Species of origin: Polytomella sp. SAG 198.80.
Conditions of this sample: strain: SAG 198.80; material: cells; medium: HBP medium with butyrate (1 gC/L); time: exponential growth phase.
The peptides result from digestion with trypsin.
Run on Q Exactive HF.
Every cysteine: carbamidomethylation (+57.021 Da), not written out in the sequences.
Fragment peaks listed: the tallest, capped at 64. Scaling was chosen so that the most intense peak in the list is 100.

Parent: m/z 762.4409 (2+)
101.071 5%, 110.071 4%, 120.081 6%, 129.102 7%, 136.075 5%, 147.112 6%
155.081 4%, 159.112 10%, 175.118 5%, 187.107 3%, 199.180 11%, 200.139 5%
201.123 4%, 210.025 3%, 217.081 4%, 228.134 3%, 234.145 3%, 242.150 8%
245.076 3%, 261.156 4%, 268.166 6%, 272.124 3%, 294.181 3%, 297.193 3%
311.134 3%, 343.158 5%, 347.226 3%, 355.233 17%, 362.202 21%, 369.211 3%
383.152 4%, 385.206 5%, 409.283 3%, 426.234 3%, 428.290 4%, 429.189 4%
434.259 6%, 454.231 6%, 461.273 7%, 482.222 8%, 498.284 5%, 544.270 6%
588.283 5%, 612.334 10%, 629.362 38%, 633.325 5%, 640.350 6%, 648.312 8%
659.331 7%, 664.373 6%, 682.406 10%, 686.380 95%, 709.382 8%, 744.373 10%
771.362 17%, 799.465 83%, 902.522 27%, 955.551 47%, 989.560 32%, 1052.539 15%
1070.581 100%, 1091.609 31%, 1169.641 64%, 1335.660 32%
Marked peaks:
y1 +K 147.112
y2 +N 261.156
y3 +T 362.202
y4 +V 461.273
y6 +PA 629.362
y7 +G 686.380
y8 +L 799.465
y10 +GV 955.551
y11 +D 1070.581
y12 +V 1169.641
b3 +LLQ 355.233
y1-H2O 129.102
y6-NH3 612.334
y13-H2O(2+) 640.350
a2 199.180
int(GP) 155.081
int(QV-CO) 200.139
int(VT) 201.123
int(QV) 228.134
int(LQ) 242.150
int(LGP) 268.166
int(VDG) 272.124
int(QVD) 343.158
int(PAVT) 369.211
int(DGVL) 385.206
Imm-Q 101.071
Plausible peptides: {"LLQVDGVLGPAVTNK": "near certain, 99%"}
Molecular formula: C68H118N18O21
Monoisotopic mass: 1522.8719 Da
Bonds covered: 10 of 14
Source protein: Uncharacterized protein (PPAR00522_LOCUS5999, A0A7S0UVK4)
Position in protein: 78-92